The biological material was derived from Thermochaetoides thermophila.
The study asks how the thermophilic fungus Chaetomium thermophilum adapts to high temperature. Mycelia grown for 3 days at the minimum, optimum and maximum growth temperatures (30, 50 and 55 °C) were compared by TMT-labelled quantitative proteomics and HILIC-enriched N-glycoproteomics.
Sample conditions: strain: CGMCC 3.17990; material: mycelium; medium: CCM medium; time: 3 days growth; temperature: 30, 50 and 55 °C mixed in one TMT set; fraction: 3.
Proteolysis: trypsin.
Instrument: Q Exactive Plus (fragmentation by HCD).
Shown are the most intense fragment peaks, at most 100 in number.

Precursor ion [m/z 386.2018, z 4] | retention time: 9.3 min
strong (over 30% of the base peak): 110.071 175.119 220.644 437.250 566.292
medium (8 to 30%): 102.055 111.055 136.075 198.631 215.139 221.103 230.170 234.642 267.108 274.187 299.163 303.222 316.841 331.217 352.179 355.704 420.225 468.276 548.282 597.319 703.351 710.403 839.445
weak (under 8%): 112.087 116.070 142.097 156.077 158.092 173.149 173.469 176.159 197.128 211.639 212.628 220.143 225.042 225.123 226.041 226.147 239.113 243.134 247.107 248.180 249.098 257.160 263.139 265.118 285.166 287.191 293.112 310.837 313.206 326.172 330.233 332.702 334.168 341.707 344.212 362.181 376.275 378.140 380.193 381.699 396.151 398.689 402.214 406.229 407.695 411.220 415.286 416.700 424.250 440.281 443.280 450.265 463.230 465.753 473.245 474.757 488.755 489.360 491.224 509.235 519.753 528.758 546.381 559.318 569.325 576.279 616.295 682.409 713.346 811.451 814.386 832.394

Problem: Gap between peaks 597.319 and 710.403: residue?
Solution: The spacing of 113.084 matches leucine or isoleucine (L/I), whose residue mass is 113.084.

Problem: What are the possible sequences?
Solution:
1. (tmt)-THELEHEYVR - almost certain

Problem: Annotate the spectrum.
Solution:
102.06,immonium E
110.07,immonium H
112.09,immonium R-17
136.08,immonium Y
158.09,y1-17
175.12,y1
215.14,int(EL-28)
225.12,int(EL-18)
230.17,whole tag
234.64,b2^2
239.11,int(HE-28)
243.13,int(EL)
249.10,int(HE-18)
257.16,y2-17
263.14,int(YV)
265.12,int(EY-28)
267.11,int(HE)
274.19,y2
293.11,int(EY)
299.16,b3^2
303.22,a1
326.17,b6^3
331.22,b1
352.18,y5^2
355.70,b4^2
362.18,int(HEL-18)
378.14,int(EHE-18)
380.19,int(HEL)
381.70,precursor-18^4
396.15,int(EHE)
407.70,y6-18^2
411.22,b5-18^2
416.70,y6^2
420.23,b5^2
437.25,y3
440.28,a2
450.27,b2-18
468.28,b2
473.25,y7^2
488.76,b6^2
509.24,int(HELE)
528.76,y8-18^2
548.28,y4-18
566.29,y4
569.33,a3
597.32,b3
682.41,a4
703.35,y5
710.40,b4
811.45,a5
814.39,y6-18
832.39,y6
839.45,b5

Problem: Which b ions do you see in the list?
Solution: b1, b2, b3, b4, b5 and b6.

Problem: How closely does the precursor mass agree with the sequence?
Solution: The m/z should be 386.2032 in theory, so the error is -3.6 ppm.